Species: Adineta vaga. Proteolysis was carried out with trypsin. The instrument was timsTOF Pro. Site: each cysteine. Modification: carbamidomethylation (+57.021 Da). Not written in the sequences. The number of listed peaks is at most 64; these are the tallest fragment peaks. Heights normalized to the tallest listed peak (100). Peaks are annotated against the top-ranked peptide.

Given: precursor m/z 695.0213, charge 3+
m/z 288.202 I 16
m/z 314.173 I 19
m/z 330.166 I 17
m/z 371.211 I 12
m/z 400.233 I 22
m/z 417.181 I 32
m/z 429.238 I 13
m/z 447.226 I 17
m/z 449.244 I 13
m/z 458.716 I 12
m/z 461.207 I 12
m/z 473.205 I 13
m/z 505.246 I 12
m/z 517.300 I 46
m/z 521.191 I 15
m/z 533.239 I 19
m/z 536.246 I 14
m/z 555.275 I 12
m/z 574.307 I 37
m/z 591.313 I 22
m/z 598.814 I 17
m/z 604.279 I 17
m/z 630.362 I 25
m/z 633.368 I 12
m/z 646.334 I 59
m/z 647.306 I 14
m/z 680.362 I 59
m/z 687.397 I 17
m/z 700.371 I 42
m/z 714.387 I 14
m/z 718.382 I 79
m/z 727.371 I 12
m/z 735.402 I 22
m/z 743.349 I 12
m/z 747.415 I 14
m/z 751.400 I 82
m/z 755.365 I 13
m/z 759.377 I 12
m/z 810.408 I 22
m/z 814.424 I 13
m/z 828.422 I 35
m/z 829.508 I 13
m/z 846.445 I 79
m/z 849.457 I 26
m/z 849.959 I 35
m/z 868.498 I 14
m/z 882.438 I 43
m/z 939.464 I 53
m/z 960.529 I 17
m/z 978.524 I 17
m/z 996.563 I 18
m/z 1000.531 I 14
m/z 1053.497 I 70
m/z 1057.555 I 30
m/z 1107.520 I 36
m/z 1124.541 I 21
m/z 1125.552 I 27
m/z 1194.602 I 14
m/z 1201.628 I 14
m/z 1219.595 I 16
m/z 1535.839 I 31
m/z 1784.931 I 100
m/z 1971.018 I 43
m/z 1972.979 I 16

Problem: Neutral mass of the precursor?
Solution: From (m/z − 1.00728) × 3 we get 2082.042 Da.

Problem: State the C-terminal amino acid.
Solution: K, lysine.

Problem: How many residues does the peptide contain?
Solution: Residue count: 19.

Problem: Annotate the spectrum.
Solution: 751.400 = y6; 718.382 = b7; 846.445 = b8; 1053.497 = y9; 680.362 = y5; 939.464 = y8; 517.300 = y4; 882.438 = y7; 700.371 = b7-18; 1107.520 = y10-17; 828.422 = b8-18; 1125.552 = y10 13C; 1124.541 = y10; 447.226 = internal-LDFA; 1219.595 = y11-18; 1201.628 = b12; 429.238 = b4

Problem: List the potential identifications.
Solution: TVLDFAAQIANGMAYLEQK
Assignment confidence: 99%

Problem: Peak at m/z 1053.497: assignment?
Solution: At m/z 1053.497 the ion is y9, which denotes the last 9 residues (NGMAYLEQK), charge 1+.

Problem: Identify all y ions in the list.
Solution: y4, y5, y6, y7, y8, y9 and y10.

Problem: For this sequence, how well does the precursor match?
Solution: Theory gives m/z 695.0225; the error is then -1.7 ppm.